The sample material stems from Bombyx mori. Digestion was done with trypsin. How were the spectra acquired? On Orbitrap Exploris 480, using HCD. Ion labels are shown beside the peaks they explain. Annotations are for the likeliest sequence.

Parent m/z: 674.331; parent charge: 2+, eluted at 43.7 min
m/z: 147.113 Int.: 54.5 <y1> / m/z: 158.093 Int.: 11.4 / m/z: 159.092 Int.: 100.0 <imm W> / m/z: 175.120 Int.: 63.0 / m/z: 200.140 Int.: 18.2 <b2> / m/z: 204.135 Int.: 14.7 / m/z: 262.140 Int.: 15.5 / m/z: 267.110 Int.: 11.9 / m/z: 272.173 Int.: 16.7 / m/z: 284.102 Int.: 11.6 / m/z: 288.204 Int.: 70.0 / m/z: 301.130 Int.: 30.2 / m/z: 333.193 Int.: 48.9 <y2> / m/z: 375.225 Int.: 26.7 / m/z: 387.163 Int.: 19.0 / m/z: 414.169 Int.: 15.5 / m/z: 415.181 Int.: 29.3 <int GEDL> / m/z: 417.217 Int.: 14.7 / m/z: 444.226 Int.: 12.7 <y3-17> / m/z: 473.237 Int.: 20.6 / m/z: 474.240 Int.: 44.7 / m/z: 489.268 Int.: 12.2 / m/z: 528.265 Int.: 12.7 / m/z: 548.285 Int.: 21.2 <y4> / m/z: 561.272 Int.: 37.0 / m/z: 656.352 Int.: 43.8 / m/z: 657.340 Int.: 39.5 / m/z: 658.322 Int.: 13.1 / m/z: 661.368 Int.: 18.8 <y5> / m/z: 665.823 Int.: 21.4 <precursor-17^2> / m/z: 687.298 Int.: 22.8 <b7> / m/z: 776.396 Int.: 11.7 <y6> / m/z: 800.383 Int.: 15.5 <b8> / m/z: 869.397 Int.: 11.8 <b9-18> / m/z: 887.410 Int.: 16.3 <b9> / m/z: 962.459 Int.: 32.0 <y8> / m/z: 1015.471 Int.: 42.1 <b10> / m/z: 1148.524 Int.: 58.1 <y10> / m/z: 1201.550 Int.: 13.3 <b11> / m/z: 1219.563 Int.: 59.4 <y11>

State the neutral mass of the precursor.
The expression (m/z − 1.00728) × 2 evaluates to 1346.647 Da.

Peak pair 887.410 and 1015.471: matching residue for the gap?
The step is 128.061; glutamine (Q) has residue mass 128.059 and matches it.

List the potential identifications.
KAGEGEDLSQWK (confidence 0.99)